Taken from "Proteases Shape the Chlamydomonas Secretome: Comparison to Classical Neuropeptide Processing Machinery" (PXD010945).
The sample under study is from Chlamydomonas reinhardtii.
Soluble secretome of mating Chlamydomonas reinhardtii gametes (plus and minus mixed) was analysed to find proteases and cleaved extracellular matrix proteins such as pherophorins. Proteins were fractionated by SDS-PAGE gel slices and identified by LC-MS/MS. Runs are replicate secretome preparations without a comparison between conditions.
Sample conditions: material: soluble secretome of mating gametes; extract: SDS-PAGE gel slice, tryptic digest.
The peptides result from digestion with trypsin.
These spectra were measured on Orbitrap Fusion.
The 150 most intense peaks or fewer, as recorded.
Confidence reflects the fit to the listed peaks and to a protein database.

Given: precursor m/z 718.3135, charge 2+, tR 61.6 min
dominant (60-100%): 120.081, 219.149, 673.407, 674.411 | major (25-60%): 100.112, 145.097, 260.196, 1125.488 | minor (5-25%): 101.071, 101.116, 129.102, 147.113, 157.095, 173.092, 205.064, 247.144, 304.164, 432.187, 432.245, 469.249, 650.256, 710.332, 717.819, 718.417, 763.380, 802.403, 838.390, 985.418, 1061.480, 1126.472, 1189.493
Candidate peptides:
* FVGM(ox)M(ox)QYDGDLK, confident, 99%
Elemental formula: C62H94N14O21S2
Monoisotopic mass: 1434.6159 Da
Intensity explained: 51%
Bonds covered: 8 of 11
Interpreted peaks:
y1 +K: 147.113
y2 +L: 260.196
y4 +GD: 432.245
y6 +YD: 710.332
y7 +Q: 838.390
y8 +M(ox): 985.418
y10 +GM(ox): 1189.493
b2 +FV: 247.144
b3 +G: 304.164
y1-H2O: 129.102
y10-CH4SO: 1125.488
a2: 219.149
int VG: 157.095
int GM(ox): 205.064
immonium Q: 101.071
immonium F: 120.081